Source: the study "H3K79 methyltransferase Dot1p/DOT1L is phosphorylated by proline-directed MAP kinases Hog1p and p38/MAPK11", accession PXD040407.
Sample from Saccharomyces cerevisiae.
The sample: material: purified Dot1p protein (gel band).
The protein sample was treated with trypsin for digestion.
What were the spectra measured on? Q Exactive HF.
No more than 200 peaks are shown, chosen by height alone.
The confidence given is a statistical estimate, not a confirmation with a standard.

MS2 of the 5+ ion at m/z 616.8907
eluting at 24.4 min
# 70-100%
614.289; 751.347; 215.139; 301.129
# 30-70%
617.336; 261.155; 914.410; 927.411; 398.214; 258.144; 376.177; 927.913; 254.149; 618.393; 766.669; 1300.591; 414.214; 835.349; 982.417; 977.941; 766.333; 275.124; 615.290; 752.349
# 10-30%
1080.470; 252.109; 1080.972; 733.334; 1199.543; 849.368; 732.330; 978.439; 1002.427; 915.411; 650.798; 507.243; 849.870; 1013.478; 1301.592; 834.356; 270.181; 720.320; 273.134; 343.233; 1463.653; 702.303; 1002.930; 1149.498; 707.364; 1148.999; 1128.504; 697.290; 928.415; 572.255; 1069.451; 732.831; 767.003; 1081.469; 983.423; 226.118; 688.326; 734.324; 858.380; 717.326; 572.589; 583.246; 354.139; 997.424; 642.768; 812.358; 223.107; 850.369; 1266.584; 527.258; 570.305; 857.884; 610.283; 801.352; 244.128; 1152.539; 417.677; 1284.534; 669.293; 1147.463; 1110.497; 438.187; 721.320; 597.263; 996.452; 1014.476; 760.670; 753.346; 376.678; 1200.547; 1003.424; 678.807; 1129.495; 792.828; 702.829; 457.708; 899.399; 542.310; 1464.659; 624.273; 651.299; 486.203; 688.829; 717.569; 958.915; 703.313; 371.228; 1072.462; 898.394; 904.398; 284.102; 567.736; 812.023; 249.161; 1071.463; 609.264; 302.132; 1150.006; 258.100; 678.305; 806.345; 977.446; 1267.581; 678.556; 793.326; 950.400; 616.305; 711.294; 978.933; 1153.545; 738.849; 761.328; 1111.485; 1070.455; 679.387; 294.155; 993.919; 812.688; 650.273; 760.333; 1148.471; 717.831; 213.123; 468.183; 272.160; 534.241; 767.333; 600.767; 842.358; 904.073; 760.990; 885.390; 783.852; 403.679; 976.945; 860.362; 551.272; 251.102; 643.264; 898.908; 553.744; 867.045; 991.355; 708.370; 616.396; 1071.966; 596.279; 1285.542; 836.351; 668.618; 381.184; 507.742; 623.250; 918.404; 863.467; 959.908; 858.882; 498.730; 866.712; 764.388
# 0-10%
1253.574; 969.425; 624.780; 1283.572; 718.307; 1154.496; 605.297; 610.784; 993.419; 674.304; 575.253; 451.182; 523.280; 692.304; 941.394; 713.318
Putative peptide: LTGVIYHHGVSSDGGHYTADVYHSEHNK (99%)
Mods: none
Formula: C135H194N40O44
Theoretical neutral mass: 3079.4173 Da
Explained intensity: 56%
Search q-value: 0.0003
Protein match: Ubiquitin carboxyl-terminal hydrolase 3 (UBP3, Q01477)
Position in protein: 846-873
Species: Saccharomyces cerevisiae
Peaks accounted for:
b2: 215.139
y2-NH3: 244.128
int(HN): 252.109
b3-H2O: 254.149
int(TGV): 258.144
y2: 261.155
int(GVI): 270.181
b3: 272.160
int(YH-CO): 273.134
int(HH): 275.124
int(HGV): 294.155
int(YH): 301.129
int(YH) 13C: 302.132
a4: 343.233
int(HSE): 354.139
b4: 371.228
y6++: 376.177
y6++ 13C: 376.678
y3-NH3: 381.184
y3: 398.214
int(IYH): 414.214
int(YHH): 438.187
int(YTAD): 451.182
y7++: 457.708
int(SEHN): 468.183
y8-NH3++: 498.730
y8++: 507.243
y8++ 13C: 507.742
y4: 527.258
y13+++: 534.241
int(IYHH): 551.272
y15+++: 572.255
y15+++ 13C: 572.589
y5-H2O: 596.279
y5-NH3: 597.263
y5: 614.289
y5 13C: 615.290
y11++: 650.798
y11++ 13C: 651.299
y18+++: 668.618
y12++: 732.330
y12++ 13C: 732.831
y6-H2O: 733.334
y6-NH3: 734.324
y6: 751.347
y6 13C: 752.349
y6 13C2: 753.346
y21+++: 766.333
y21+++ 13C: 766.669
y21+++ 13C2: 767.003
y21+++ 13C3: 767.333
y22+++: 812.023
y22+++ 13C: 812.358
y22+++ 13C2: 812.688
y15-NH3++: 849.368
y15-NH3++ 13C: 849.870
y15-NH3++ 13C2: 850.369
y15++: 857.884
y15++ 13C: 858.380
y15++ 13C2: 858.882
y24+++: 904.073
y7: 914.410
y7 13C: 915.411
y17-NH3++: 950.400
y17++: 958.915
y18-H2O++: 993.419
y18-H2O++ 13C: 993.919
y8-NH3: 996.452
y18++: 1002.427
y18++ 13C: 1002.930
y18++ 13C2: 1003.424
y8: 1013.478
y8 13C: 1014.476
y20-H2O++: 1071.463
y20-H2O++ 13C: 1071.966
y20-H2O++ 13C2: 1072.462
y20++: 1080.470
y20++ 13C: 1080.972
y20++ 13C2: 1081.469
y9-H2O: 1110.497
y9-NH3: 1111.485
y9: 1128.504
y21++: 1148.999
y21++ 13C: 1149.498
y21++ 13C2: 1150.006
y10: 1199.543
y10 13C: 1200.547
y11-NH3: 1283.572
y11: 1300.591
y11 13C: 1301.592
y12: 1463.653
y12 13C: 1464.659